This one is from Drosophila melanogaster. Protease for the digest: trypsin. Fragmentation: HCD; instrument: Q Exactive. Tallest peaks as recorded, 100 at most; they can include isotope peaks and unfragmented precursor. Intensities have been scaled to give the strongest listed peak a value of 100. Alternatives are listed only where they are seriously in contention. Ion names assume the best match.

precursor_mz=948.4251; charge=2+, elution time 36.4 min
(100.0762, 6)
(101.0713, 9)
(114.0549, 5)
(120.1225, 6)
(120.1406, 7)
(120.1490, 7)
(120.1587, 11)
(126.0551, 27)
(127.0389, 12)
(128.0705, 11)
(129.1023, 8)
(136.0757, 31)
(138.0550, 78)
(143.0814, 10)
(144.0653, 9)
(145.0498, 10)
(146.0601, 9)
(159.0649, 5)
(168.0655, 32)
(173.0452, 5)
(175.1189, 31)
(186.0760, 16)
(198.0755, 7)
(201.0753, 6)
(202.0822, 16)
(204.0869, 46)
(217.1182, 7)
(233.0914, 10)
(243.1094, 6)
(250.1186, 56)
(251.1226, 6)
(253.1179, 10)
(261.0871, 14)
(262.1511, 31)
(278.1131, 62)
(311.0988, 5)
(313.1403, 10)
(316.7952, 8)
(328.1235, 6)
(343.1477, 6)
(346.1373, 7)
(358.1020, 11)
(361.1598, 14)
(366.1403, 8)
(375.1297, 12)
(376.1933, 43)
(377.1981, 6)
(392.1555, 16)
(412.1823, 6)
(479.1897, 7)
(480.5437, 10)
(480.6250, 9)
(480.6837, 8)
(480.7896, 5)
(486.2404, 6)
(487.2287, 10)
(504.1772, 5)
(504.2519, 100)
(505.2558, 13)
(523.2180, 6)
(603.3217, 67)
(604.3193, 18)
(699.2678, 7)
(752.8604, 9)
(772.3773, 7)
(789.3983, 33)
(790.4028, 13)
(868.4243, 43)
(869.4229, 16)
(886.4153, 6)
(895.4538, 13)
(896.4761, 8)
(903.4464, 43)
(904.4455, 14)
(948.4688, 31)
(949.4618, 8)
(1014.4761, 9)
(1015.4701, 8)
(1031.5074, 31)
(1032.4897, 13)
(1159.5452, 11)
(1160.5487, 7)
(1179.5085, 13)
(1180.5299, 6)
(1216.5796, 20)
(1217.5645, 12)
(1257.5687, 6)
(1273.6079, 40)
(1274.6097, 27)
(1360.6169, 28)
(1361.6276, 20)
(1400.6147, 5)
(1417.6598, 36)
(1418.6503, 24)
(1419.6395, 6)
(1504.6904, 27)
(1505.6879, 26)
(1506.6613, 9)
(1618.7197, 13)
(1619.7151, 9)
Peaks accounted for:
175.1189 y1 +R
262.1511 y2 +S
376.1933 y3 +N
504.2519 y4 +Q
603.3217 y5 +V
789.3983 y6 +W
903.4464 y7 +N
1031.5074 y8 +Q
1159.5452 y9 +Q
1216.5796 y10 +G
1273.6079 y11 +G
1360.6169 y12 +S
1417.6598 y13 +G
1504.6904 y14 +S
1618.7197 y15 +N
278.1131 b2 +NY
392.1555 b3 +N
479.1897 b4 +S
486.2404 y4-H2O
487.2287 y4-NH3
772.3773 y6-NH3
886.4153 y7-NH3
1014.4761 y8-NH3
1400.6147 y13-NH3
261.0871 b2-NH3
375.1297 b3-NH3
250.1186 a2
202.0822 internal NS
243.1094 internal QN
346.1373 internal NSGS
101.0713 Imm-Q
136.0757 Imm-Y
251.1226 a2 isotope
377.1981 y3 isotope
505.2558 y4 isotope
604.3193 y5 isotope
790.4028 y6 isotope
904.4455 y7 isotope
1160.5487 y9 isotope
1274.6097 y11 isotope
1361.6276 y12 isotope
1505.6879 y14 isotope
1619.7151 y15 isotope
Proposed peptide: NYNSGSGGQQNWVQNSR
Estimated confidence: confident
Could also be: none close
Modified residues: none; Chemical formula: C77H114N28O29; Bonds covered: 15 of 16; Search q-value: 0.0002; Stretches of unproven order: N1-Y2